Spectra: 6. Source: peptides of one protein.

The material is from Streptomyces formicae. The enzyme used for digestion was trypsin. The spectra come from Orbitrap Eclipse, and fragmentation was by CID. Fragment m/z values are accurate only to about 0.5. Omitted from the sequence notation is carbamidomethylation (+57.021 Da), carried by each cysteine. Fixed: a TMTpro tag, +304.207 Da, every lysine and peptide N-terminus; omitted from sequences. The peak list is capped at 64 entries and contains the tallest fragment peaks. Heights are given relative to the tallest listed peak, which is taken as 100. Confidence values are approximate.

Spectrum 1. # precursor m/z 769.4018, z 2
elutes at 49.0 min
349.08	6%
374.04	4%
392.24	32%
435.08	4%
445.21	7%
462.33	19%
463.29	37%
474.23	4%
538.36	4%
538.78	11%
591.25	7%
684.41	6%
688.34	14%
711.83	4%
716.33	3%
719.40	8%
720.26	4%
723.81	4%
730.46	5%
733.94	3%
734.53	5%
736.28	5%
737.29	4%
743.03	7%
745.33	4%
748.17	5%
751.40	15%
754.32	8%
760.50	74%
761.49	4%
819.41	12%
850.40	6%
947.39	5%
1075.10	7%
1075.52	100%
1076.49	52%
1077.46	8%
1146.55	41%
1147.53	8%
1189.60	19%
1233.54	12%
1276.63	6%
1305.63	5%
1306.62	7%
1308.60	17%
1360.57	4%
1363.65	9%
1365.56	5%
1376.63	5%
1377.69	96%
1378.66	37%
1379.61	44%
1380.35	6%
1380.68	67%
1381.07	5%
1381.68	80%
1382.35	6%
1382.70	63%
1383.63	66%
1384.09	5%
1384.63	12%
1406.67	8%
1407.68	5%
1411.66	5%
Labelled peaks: {"349.08": "y3 +SSR", "462.33": "y4 +I", "591.25": "y5 +E", "719.40": "y6 +Q", "850.40": "y7 +M", "1075.52": "y9 +PQ", "538.36": "y9++", "1146.55": "y10 +A", "392.24": "b1 +S", "463.29": "b2 +A", "688.34": "b4 +PQ", "819.41": "b5 +M", "947.39": "b6 +Q", "1189.60": "b8 +EI", "1276.63": "b9 +S", "1363.65": "b10 +S", "760.50": "parent-H2O++", "720.26": "y6 isotope", "1147.53": "y10 isotope"}
Possible peptides:
1. SAPQMQEISSR: 99%

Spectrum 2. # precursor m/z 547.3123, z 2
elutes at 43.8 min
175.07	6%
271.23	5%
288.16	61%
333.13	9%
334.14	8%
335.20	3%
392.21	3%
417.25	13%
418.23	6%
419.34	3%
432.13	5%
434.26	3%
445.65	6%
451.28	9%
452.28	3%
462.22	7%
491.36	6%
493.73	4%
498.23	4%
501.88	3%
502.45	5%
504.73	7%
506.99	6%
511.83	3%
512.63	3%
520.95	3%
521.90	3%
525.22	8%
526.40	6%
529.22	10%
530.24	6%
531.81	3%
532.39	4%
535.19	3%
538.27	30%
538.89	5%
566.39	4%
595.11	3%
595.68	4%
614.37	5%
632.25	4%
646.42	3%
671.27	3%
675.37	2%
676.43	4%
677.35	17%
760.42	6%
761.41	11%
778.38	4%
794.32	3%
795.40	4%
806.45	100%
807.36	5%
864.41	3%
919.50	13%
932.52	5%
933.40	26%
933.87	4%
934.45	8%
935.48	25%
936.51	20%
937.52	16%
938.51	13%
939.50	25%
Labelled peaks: {"175.07": "y1 +R", "288.16": "y2 +I", "417.25": "y3 +E", "392.21": "b1 +S", "491.36": "b2 +V", "677.35": "b4 +GE", "806.45": "b5 +E", "919.50": "b6 +I", "271.23": "y2-NH3", "529.22": "y4-NH3", "778.38": "a5", "538.27": "parent-H2O++", "807.36": "b5 isotope"}
Possible peptides:
1. SVGEEIR: 90%

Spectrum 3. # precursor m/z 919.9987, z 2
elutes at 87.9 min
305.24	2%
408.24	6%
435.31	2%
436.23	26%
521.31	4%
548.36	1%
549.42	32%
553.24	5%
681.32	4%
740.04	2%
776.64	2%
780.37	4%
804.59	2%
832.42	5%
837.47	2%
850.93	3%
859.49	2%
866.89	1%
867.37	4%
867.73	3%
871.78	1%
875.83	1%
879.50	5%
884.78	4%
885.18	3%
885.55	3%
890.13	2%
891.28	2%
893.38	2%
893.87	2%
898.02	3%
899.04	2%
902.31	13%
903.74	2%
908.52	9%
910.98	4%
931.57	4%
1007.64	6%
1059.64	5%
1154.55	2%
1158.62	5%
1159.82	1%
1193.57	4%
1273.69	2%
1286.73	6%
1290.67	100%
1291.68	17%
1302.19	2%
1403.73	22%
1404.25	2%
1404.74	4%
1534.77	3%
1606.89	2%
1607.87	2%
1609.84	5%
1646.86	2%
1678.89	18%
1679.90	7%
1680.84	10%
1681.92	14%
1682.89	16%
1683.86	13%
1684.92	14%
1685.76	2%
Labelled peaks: {"553.24": "y5", "681.32": "y6 +Q", "780.37": "y7 +V", "908.52": "y8 +Q", "1007.64": "y9 +V", "1193.57": "y10 +W", "1290.67": "y11 +P", "1403.73": "y12 +L", "436.23": "b1 +M", "549.42": "b2 +L", "832.42": "b4 +PW", "931.57": "b5 +V", "1059.64": "b6 +Q", "1158.62": "b7 +V", "1286.73": "b8 +Q", "1646.86": "b12-H2O", "408.24": "a1", "521.31": "a2", "910.98": "parent-H2O++", "1291.68": "y11 isotope"}
Possible peptides:
1. MLPWVQVQGGTYR: 99%

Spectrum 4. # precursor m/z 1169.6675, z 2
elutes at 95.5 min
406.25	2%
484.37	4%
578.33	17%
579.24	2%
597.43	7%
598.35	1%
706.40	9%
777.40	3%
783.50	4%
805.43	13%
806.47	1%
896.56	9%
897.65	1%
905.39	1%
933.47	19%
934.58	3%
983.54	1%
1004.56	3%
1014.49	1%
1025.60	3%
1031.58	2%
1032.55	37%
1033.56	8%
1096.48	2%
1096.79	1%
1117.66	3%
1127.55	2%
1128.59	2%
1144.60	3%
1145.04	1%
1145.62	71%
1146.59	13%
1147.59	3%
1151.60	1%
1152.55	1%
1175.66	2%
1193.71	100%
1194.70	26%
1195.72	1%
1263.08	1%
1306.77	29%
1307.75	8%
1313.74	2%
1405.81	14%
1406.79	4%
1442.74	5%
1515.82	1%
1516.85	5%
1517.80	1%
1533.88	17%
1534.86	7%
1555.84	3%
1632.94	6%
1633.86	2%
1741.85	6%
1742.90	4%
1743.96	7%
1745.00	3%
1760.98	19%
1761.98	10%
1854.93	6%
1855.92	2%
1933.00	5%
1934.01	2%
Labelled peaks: {"484.37": "y4", "597.43": "y5 +L", "783.50": "y7 +GE", "896.56": "y8 +L", "1025.60": "y9 +E", "1193.71": "y11 +PA", "1306.77": "y12 +I", "1405.81": "y13 +V", "1533.88": "y14 +Q", "1632.94": "y15 +V", "1760.98": "y16 +Q", "1933.00": "y18 +GD", "406.25": "b1 +T", "578.33": "b3 +GD", "706.40": "b4 +Q", "805.43": "b5 +V", "933.47": "b6 +Q", "1032.55": "b7 +V", "1145.62": "b8 +I", "1313.74": "b10 +PA", "1442.74": "b11 +E", "1555.84": "b12 +L", "1741.85": "b14 +GE", "1854.93": "b15 +L", "1175.66": "y11-H2O", "1515.82": "y14-H2O", "1516.85": "y14-NH3", "1743.96": "y16-NH3", "1014.49": "b7-H2O", "1127.55": "b8-H2O", "1128.59": "b8-NH3", "777.40": "a5", "1004.56": "a7", "1117.66": "a8", "579.24": "b3 isotope", "598.35": "y5 isotope", "806.47": "b5 isotope", "897.65": "y8 isotope", "934.58": "b6 isotope", "1033.56": "b7 isotope", "1146.59": "b8 isotope", "1194.70": "y11 isotope", "1307.75": "y12 isotope", "1406.79": "y13 isotope", "1517.80": "y14-NH3 isotope", "1534.86": "y14 isotope", "1633.86": "y15 isotope", "1745.00": "y16-NH3 isotope", "1761.98": "y16 isotope", "1855.92": "b15 isotope"}
Possible peptides:
1. TGDQVQVIPAELGELPVLR: 99%

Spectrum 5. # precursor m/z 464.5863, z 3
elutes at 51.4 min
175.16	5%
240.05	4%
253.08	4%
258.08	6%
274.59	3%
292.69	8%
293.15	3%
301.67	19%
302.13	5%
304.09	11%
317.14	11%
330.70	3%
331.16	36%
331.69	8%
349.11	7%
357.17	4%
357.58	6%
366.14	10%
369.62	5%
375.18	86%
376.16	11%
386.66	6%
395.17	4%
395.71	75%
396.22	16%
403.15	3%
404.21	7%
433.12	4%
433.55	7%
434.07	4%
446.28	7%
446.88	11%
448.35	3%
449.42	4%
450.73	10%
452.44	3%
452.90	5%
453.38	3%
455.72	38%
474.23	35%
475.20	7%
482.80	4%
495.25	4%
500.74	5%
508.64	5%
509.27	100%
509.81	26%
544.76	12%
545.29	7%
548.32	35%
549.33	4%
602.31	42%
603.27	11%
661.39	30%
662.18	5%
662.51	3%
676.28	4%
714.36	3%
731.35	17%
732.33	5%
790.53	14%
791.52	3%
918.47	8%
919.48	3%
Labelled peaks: {"175.16": "y1 +R", "304.09": "y2 +E", "375.18": "y3 +A", "474.23": "y4 +V", "602.31": "y5 +Q", "301.67": "y5++", "731.35": "y6 +E", "366.14": "y6++", "548.32": "b2 +QD", "661.39": "b3 +L", "331.16": "b3++", "790.53": "b4 +E", "395.71": "b4++", "918.47": "b5 +Q", "509.27": "b6++ +V", "544.76": "b7++ +A", "292.69": "y5-H2O++", "714.36": "y6-NH3", "450.73": "b5-H2O++", "376.16": "y3 isotope", "475.20": "y4 isotope", "549.33": "b2 isotope", "603.27": "y5 isotope", "732.33": "y6 isotope", "791.52": "b4 isotope", "919.48": "b5 isotope"}
Possible peptides:
1. QDLEQVAER: 99%

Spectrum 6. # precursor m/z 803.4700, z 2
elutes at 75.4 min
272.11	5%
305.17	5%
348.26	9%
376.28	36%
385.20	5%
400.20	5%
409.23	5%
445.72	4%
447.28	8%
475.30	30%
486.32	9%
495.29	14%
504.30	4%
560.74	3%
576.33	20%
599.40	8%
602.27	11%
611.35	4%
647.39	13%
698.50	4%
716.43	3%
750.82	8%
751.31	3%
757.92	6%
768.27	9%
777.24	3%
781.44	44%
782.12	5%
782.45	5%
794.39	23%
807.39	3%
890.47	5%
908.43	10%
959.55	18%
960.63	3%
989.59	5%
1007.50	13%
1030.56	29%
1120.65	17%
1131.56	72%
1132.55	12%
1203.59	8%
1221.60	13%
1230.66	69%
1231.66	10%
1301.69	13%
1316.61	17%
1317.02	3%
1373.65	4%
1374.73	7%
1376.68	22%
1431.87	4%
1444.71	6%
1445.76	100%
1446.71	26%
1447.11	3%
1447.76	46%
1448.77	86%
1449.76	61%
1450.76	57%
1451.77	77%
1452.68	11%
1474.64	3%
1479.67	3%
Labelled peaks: {"272.11": "y2 +PR", "385.20": "y3 +L", "486.32": "y4 +T", "599.40": "y5 +L", "698.50": "y6 +V", "400.20": "y7++ +T", "959.55": "y8 +C", "1030.56": "y9 +A", "1131.56": "y10 +T", "1230.66": "y11 +V", "376.28": "b1 +A", "475.30": "b2 +V", "576.33": "b3 +T", "647.39": "b4 +A", "807.39": "b5 +C", "908.43": "b6 +T", "1007.50": "b7 +V", "1120.65": "b8 +L", "1221.60": "b9 +T", "1431.87": "b11 +LP", "890.47": "b6-H2O", "989.59": "b7-H2O", "1203.59": "b9-H2O", "348.26": "a1", "447.28": "a2", "794.39": "parent-H2O++", "960.63": "y8 isotope", "1132.55": "y10 isotope", "1231.66": "y11 isotope"}
Possible peptides:
1. AVTACTVLTLPR: 99%

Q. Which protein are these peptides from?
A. cAMP-binding proteins-catabolite gene activator and regulatory subunit of cAMP-dependent protein kinase (KY5_5379, A0A291QFU9).

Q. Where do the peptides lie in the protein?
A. SVGEEIR (2-8), SAPQMQEISSR (32-42), MLPWVQVQGGTYR (47-59), TGDQVQVIPAELGELPVLR (78-96), AVTACTVLTLPR (181-192), QDLEQVAER (193-201).

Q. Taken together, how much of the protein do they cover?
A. That is 71 of 468 residues, so 15%.